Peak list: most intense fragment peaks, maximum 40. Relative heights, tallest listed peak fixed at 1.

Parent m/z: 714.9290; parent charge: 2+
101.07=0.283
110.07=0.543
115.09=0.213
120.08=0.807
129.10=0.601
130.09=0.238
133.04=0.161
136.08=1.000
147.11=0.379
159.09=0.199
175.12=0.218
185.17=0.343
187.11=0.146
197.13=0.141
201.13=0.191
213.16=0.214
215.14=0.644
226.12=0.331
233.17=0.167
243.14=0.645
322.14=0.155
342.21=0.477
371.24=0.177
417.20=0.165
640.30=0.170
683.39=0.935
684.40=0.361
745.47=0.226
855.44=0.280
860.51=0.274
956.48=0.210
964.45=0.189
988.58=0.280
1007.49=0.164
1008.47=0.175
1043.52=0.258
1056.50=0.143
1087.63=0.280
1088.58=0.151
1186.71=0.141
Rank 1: EIVVQDGITLITK
Confidence: very high
Mods: none | Monoisotopic mass: 1427.8235 Da | Precursor mass error: +13.9 ppm | Explained intensity: 35% | Backbone bonds with an ion: 6 of 12 | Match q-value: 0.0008 | Measured neutral mass: 1427.843 Da | Termini: one end was not made by the enzyme | Order not fixed by the main ion series: E1-I2, G7-T12
Annotation: 243.14 is b2+, 215.14 is a2+, 129.10 is y1-H2O+, 342.21 is b3+, 147.11 is y1+, 101.07 is immonium Q, 988.58 is y9+, 1087.63 is y10+, 860.51 is y8+, 130.09 is y1-NH3+, 745.47 is y7+, 1186.71 is y11+

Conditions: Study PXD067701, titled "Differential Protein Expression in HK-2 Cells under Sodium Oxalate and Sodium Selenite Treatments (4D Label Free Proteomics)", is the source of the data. Sample species: Homo sapiens. The sample: strain: HK-2; material: cells. Digested with trypsin. The spectra come from Q Exactive, and fragmentation was by HCD.